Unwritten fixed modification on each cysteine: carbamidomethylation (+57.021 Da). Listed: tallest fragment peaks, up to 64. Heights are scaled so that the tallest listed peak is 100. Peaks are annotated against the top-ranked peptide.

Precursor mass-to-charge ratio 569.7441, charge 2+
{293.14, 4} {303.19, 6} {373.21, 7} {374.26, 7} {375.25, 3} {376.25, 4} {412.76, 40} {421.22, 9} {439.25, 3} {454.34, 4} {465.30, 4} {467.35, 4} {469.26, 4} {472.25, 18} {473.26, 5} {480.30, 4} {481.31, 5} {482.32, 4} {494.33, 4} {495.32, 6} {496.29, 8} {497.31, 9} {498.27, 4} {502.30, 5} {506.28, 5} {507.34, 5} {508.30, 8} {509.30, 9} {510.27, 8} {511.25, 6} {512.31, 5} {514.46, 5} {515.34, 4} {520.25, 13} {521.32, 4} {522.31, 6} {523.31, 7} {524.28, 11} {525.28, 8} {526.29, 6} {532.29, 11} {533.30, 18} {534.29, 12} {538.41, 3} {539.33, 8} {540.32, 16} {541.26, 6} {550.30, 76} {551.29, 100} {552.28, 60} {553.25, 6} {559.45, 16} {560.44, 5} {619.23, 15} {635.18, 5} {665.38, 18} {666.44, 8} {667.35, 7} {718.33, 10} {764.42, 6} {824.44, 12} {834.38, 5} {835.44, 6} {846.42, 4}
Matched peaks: 293.14 y2, 421.22 y3, 520.25 y4, 472.25 b4, 619.23 b5, 718.33 b6, 846.42 b7, 473.26 b4 isotope, 521.32 y4 isotope
ID: DQDLFVQNC, 0.55 or none of these, 0.45

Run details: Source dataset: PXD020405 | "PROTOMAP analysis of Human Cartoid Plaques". Sample: Homo sapiens. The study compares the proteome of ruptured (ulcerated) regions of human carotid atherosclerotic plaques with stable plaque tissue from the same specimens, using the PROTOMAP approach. Enzyme used for proteolysis: trypsin. For these spectra the fragmentation method was CID. MS2 resolution: low (0.5 m/z tolerance).